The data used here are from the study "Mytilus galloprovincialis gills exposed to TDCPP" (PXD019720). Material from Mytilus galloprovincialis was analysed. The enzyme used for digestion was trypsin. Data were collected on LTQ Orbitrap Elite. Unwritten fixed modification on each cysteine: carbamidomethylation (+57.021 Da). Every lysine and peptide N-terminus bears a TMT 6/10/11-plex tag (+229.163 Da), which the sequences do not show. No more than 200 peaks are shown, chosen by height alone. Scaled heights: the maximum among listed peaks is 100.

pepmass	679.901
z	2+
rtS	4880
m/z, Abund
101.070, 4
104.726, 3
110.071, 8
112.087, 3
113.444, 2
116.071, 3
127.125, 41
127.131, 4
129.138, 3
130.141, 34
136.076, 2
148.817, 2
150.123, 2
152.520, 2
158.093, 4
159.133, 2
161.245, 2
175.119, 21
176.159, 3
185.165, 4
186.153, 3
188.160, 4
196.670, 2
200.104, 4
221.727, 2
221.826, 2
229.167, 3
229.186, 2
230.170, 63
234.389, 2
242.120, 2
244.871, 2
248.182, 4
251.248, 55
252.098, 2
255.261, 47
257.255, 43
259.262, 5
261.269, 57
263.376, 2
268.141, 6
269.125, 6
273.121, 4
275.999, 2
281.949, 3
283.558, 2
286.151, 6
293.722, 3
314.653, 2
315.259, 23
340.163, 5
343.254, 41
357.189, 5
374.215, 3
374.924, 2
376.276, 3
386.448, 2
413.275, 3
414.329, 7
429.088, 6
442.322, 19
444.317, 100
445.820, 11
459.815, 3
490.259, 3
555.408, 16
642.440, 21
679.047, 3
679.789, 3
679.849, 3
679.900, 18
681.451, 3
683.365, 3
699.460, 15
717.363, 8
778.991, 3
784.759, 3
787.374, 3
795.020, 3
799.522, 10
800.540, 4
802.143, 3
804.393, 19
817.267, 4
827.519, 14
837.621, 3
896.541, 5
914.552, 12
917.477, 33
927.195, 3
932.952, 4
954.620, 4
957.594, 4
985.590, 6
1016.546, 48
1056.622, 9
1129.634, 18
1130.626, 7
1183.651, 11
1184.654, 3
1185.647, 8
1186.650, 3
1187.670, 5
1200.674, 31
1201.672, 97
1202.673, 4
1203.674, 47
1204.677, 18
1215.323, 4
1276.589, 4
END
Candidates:
1. LVLSGQSAAQR - 99%
Molecular formula: C55[13C]4H104N17[15N]O18
Theoretical neutral mass: 1357.7881 Da
Backbone bonds with an ion: 10 of 10
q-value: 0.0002
Source protein: Peroxisomal bifunctional enzyme (MGAL_10B016883, A0A8B6C3S0)
Position in protein: 257-267
Stretches of unproven order: none
Ion assignments: 230.170: cleaved tag | 1016.546: y_10 | 343.254: b_1 | 127.125: reporter ion | 130.141: reporter ion | 917.477: y_9 | 315.259: a_1 | 175.119: y_1 | 642.440: b_4 | 804.393: y_8 | 442.322: b_2 | 679.900: precursor(2+) | 555.408: b_3 | 699.460: b_5 | 827.519: b_6 | 914.552: b_7 | 799.522: a_6 | 1056.622: b_9 | 717.363: y_7 | 414.329: a_2 | 286.151: y_2-NH3 | 985.590: b_8 | 896.541: b_7-H2O | 357.189: y_3-NH3 | 273.121: int. SGQ | 957.594: a_8 | 101.070: imm. Q | 158.093: y_1-NH3 | 127.131: reporter ion | 112.087: imm. R-NH3 | 374.215: y_3 | 787.374: y_8-NH3 | 129.138: reporter ion